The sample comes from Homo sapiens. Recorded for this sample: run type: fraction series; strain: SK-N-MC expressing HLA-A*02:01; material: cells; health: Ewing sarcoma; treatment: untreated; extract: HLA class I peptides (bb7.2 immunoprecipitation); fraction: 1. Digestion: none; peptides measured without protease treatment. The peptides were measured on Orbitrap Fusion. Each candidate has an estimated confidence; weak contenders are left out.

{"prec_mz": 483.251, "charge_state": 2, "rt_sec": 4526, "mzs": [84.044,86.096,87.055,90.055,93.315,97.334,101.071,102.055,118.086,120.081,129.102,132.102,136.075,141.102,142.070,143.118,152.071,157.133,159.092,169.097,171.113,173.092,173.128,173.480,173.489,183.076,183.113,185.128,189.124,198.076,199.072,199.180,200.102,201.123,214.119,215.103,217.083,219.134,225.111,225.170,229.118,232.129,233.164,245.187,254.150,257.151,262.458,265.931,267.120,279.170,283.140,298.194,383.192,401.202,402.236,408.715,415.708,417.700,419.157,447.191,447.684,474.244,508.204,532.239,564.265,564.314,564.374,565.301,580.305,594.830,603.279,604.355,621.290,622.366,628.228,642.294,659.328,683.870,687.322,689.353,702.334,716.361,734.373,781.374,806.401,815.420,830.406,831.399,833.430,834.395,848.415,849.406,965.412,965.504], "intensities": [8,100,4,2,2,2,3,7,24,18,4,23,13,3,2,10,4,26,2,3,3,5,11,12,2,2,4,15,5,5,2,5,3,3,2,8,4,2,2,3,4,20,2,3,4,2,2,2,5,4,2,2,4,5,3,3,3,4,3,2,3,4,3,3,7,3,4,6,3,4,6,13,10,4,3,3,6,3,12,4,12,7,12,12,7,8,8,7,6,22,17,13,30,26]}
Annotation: 118.086 y1 | 232.129 y2 | 402.236 y4 | 565.301 y5 | 781.374 y7 | 185.128 b2 | 401.202 b4 | 564.265 b5 | 621.290 b6 | 734.373 b7 | 848.415 b8 | 214.119 y2-18 | 215.103 y2-17 | 254.150 b3-18 | 383.192 b4-18 | 603.279 b6-18 | 716.361 b7-18 | 830.406 b8-18 | 831.399 b8-17 | 157.133 a2 | 474.244 p-18(2+) | 143.118 int GI-28 | 171.113 int GI | 173.128 int LS-28 | 183.113 int LS-18 | 199.072 int SE-18 | 201.123 int LS | 217.083 int SE | 84.044 imm(E-18) | 86.096 imm(L/I) | 87.055 imm(N) | 102.055 imm(E) | 136.075 imm(Y)
Best hit: ALSEYGINV
Conf.: confident, 99%
Modified residues: none; Chemical formula: C43H68N10O15; Intensity explained: 51%; Cleavages seen: 6 of 8; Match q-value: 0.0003; Species: Homo sapiens; Stretches of unproven order: A1-L2, S3-E4